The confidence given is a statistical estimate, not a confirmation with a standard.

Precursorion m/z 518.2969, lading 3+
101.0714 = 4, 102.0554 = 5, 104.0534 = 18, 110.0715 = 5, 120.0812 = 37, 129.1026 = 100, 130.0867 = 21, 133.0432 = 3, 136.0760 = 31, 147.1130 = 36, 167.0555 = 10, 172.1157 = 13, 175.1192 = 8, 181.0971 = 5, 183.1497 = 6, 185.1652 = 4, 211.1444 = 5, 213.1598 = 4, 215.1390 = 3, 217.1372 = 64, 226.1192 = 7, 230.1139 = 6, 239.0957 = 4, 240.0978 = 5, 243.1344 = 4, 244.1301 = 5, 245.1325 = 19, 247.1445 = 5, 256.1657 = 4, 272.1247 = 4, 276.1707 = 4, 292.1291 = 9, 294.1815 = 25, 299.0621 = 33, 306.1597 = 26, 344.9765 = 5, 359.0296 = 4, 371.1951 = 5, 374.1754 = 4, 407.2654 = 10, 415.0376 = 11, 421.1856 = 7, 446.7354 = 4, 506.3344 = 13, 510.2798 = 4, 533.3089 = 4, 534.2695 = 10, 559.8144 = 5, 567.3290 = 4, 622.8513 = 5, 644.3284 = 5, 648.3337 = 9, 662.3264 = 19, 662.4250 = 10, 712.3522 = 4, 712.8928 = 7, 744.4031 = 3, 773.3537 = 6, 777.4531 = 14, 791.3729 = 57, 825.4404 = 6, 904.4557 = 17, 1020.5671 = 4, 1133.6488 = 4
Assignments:
147.1130  y1
294.1815  y2
407.2654  y3
506.3344  y4
662.4250  y6
777.4531  y7
1020.5671  y9
1133.6488  y10
567.3290  y10(2+)
712.8928  y12(2+)
533.3089  b4
648.3337  b5
129.1026  y1-H2O
130.0867  y1-NH3
276.1707  y2-H2O
622.8513  y11-NH3(2+)
256.1657  int(GVV)
272.1247  int(DGV)
371.1951  int(DGVV)
101.0714  imm. Q
120.0812  imm. F
136.0760  imm. Y
Match: KYQLDKDGVVLFK
Estimated confidence: 0.99
PTMs: none | Chemical formula: C73H117N17O20 | Backbone bonds with an ion: 10 of 12 | Measured neutral mass: 1551.869 Da | Stretches of unproven order: Y2-Q3, G8-V9

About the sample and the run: Source species: Homo sapiens. The sample: strain: MCF7; material: cell line. Ion dissociation was performed by HCD.